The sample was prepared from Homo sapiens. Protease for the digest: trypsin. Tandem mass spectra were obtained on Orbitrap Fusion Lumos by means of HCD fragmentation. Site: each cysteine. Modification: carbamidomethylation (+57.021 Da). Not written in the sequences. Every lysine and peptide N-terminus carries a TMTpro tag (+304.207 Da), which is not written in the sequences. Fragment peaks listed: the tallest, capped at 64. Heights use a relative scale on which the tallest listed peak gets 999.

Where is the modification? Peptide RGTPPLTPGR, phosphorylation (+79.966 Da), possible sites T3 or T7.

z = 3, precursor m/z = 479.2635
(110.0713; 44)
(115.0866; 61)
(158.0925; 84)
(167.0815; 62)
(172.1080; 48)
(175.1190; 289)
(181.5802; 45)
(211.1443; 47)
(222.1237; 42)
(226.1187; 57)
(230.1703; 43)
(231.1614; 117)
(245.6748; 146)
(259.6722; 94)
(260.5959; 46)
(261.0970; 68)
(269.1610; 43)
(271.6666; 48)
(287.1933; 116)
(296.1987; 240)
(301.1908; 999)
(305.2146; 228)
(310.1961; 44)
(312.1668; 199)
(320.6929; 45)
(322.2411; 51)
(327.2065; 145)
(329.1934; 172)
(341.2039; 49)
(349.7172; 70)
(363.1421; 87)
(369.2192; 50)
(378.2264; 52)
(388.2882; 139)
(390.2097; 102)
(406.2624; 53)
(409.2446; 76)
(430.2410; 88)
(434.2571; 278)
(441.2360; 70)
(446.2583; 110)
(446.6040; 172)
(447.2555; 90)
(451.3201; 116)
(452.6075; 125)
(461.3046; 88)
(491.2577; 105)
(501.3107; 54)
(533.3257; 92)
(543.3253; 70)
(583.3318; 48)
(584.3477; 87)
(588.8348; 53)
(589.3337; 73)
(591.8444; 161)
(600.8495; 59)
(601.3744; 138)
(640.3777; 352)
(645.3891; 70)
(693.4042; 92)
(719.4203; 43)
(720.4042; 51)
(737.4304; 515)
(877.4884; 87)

Modification site T3, peptide RGT[Phospho]PPLTPGR. With the modification on T3 there is a fit to y(4)+ at 430.2410, y(6)+ at 640.3777 and y(7)+ at 737.4304; with it on T7 there is not.

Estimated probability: 99%
Peak identities: 158.0925 is y(1)-NH3+; 175.1190 is y(1)+; 211.1443 is int(PL); 231.1614 is b(1)++; 259.6722 is b(2)++; 301.1908 is b(3)-H3PO4++; 305.2146 is intact tag; 312.1668 is y(3)-NH3+; 320.6929 is y(6)++; 329.1934 is y(3)+; 349.7172 is b(4)-H3PO4++; 369.2192 is y(7)++; 409.2446 is int(PPLT); 430.2410 is y(4)+; 446.6040 is precursor-H3PO4+++; 501.3107 is b(2)-NH3+; 543.3253 is y(5)+; 601.3744 is b(3)-H3PO4+; 640.3777 is y(6)+; 719.4203 is y(7)-H2O+; 720.4042 is y(7)-NH3+; 737.4304 is y(7)+; 877.4884 is y(9)-H3PO4+